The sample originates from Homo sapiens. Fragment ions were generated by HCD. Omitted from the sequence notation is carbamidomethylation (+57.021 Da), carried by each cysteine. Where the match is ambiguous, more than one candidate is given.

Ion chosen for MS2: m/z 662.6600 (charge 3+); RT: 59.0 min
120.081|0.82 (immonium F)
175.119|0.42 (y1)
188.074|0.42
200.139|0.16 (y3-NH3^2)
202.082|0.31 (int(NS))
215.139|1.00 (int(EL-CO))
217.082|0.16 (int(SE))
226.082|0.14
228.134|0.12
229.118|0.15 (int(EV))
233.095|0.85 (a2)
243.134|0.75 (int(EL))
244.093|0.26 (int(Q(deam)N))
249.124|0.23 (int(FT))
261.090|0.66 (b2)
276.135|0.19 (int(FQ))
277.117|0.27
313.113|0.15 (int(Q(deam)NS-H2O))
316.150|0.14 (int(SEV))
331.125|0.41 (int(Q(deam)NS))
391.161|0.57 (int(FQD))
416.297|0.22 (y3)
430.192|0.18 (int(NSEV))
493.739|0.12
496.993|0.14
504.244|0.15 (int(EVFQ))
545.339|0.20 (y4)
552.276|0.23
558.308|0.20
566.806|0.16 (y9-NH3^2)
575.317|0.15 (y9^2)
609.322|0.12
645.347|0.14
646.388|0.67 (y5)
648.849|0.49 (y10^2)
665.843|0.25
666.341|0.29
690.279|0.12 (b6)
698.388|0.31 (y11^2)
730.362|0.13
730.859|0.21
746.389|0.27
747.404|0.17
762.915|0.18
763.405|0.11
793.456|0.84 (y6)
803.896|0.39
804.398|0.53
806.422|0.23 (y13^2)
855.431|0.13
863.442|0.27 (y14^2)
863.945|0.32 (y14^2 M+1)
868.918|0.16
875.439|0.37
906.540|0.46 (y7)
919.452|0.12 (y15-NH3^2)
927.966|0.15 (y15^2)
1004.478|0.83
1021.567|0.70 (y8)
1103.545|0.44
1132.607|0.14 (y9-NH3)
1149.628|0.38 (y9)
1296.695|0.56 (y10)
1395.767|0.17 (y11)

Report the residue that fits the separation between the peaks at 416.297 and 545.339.
Observed 129.042, residue mass 129.043, matched to glutamate (E).

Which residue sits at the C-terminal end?
Arginine (R).

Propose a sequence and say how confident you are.
MQ(deam)NSEVFQDLFTELKR - 0.98